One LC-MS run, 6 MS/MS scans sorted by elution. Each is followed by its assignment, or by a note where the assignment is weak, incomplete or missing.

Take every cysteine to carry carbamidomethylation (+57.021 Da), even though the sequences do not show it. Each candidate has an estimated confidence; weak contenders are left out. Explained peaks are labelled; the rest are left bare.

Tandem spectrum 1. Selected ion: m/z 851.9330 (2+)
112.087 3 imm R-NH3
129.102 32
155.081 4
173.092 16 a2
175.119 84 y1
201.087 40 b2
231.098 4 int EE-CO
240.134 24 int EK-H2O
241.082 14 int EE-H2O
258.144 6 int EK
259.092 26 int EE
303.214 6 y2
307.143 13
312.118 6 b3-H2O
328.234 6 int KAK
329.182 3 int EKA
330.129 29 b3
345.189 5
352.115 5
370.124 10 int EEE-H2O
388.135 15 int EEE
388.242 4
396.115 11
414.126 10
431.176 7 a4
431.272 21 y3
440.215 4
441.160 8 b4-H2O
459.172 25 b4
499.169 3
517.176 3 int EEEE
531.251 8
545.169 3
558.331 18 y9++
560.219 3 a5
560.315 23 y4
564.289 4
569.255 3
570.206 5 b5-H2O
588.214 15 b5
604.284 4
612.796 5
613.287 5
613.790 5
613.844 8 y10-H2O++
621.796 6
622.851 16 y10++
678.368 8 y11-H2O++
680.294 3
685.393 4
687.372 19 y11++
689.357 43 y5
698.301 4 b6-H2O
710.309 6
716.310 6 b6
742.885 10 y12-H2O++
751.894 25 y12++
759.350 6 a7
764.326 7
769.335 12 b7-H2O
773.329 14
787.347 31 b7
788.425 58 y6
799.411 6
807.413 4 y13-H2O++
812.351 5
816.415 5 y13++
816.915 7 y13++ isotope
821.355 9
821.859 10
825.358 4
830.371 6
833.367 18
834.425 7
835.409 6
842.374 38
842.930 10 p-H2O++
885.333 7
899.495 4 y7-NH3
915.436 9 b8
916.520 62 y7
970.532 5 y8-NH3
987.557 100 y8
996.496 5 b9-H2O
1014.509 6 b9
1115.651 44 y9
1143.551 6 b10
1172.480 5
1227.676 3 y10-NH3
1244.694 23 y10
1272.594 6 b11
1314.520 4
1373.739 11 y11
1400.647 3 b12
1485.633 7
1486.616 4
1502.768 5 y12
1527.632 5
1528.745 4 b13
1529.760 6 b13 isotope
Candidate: AEEEEKAKVEEQKR - 0.99

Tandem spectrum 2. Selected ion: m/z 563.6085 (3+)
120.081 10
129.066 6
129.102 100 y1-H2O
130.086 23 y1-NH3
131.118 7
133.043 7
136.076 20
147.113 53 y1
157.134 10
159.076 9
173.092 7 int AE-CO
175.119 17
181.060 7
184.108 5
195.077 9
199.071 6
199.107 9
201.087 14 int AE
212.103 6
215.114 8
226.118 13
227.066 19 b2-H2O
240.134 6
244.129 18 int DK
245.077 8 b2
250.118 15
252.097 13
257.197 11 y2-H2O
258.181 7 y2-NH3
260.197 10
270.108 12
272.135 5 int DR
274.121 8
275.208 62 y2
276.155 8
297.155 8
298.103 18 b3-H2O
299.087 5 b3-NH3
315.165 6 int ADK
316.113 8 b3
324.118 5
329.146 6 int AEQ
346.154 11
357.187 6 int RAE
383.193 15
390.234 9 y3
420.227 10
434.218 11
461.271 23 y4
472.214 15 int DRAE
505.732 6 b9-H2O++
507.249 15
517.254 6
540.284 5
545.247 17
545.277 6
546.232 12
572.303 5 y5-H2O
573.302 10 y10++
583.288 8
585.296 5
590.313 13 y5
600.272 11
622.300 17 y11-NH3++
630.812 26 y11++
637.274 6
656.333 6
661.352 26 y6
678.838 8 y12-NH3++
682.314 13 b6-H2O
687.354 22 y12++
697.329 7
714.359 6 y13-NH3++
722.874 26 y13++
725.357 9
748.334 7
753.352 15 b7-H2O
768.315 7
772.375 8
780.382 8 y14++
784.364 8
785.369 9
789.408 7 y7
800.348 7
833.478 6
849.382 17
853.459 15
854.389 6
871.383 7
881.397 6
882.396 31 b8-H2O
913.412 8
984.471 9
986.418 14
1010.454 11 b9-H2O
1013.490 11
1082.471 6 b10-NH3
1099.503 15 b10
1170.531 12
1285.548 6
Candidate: EN[Deamidated]ALDRAEQAEADKK - 0.50; EN[Deamidated]AIDRAEQAEADKK - 0.50

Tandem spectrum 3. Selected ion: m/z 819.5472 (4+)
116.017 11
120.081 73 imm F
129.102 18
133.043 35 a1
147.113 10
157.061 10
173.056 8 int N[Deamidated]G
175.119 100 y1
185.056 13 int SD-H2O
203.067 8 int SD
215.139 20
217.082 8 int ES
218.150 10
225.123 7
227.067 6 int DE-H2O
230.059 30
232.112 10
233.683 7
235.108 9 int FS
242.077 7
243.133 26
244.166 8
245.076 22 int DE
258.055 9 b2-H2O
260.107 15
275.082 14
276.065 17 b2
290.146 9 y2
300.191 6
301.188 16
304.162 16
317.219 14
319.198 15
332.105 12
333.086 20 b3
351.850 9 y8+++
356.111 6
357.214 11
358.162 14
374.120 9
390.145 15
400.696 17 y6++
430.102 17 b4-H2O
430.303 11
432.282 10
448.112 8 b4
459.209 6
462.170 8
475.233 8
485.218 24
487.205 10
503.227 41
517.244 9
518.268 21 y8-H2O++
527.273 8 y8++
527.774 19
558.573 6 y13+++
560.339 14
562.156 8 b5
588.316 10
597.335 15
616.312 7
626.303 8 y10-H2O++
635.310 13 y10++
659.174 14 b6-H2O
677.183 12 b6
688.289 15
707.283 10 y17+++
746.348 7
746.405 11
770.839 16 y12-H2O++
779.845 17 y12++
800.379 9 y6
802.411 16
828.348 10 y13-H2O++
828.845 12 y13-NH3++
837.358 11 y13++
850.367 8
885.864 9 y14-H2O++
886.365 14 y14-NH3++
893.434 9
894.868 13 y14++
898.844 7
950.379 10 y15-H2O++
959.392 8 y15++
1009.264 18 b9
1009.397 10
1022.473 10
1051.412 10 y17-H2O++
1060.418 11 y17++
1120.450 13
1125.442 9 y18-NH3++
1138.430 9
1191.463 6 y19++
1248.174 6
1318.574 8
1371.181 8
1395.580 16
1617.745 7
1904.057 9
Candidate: CN[Deamidated]GDNDCGDFSDEDDCESEPRPPCRDR - 0.95; CNGDN[Deamidated]DCGDFSDEDDCESEPRPPCRDR - 0.05

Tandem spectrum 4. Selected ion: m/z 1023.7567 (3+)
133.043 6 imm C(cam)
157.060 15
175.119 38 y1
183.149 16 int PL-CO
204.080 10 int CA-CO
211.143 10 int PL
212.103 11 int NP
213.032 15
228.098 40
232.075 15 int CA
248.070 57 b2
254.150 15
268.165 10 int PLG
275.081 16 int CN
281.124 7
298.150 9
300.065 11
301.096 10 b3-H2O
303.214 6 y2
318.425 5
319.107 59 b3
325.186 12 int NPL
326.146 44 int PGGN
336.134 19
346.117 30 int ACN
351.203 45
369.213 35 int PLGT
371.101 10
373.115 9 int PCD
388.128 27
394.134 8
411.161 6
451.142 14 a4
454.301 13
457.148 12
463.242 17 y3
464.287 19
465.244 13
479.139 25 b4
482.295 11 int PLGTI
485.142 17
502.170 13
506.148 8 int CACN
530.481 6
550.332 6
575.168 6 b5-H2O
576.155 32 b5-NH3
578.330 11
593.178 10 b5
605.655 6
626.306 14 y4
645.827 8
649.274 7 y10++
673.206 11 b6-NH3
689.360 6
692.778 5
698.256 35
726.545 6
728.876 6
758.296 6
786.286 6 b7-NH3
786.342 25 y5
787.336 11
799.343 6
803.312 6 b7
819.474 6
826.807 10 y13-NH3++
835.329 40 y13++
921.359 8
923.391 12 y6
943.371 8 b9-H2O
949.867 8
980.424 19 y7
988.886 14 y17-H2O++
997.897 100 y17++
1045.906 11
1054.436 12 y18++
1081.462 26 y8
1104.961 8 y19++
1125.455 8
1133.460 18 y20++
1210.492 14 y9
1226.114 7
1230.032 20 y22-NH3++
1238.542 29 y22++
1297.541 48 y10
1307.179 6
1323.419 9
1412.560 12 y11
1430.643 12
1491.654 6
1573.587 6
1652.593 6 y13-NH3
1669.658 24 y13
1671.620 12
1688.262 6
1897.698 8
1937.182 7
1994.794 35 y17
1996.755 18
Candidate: SCACNPLGTIPGGNPCDSETGHCYCKR as its M+1 isotope - 0.90

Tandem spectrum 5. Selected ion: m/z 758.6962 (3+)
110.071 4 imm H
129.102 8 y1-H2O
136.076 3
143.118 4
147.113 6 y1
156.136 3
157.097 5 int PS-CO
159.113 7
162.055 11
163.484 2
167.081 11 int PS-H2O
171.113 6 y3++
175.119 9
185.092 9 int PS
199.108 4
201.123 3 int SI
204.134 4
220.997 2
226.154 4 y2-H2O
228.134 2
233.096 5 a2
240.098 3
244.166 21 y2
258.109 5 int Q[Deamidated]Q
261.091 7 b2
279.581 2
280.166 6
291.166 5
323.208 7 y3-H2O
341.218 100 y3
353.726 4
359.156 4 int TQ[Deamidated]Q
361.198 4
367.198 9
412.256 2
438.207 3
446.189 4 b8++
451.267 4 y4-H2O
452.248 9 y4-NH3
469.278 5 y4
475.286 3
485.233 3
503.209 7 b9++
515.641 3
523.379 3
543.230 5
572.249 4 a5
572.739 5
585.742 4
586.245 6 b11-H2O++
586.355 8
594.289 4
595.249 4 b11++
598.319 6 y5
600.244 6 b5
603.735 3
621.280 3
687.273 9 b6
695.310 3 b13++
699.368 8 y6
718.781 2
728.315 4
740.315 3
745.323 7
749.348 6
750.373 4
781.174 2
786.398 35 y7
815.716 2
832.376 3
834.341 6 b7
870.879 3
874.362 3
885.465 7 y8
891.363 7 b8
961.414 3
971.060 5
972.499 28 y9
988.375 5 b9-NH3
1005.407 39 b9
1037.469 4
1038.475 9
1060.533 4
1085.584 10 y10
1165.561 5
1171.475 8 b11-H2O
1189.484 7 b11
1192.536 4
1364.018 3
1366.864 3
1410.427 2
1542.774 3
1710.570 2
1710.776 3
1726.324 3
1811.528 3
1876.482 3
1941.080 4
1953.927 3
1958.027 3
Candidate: METTHSFGNPSISVSTQ[Deamidated]QPPK - 0.99

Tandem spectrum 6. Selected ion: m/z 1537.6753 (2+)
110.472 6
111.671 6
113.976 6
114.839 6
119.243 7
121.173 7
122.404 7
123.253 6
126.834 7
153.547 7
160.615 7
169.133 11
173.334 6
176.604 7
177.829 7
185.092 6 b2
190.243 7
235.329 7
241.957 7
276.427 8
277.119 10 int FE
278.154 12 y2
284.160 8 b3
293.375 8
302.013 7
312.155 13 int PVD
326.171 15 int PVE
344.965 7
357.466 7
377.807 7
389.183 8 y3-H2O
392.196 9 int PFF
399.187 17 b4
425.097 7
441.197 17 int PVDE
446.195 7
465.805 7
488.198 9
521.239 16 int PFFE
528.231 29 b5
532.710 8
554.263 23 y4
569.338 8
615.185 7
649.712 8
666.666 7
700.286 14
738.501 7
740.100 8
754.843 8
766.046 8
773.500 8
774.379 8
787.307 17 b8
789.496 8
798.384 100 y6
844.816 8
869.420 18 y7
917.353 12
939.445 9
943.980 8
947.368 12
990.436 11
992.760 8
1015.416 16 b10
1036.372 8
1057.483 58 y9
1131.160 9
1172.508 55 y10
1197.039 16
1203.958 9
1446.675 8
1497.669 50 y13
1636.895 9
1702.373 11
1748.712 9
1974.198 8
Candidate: SPVDESGDEVQYGDVPVEN[Deamidated]GMAPFFEMK - 0.90

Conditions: The sample analysed here came from Homo sapiens. Recorded for this sample: clinical group: histologically normal; time: adult; material: gallbladder; extract: basic reversed-phase peptide fractionation; method: basic reversed-phase fractionation, LTQ Orbitrap Elite; fraction: 08. Proteolysis was carried out with trypsin. These are HCD spectra.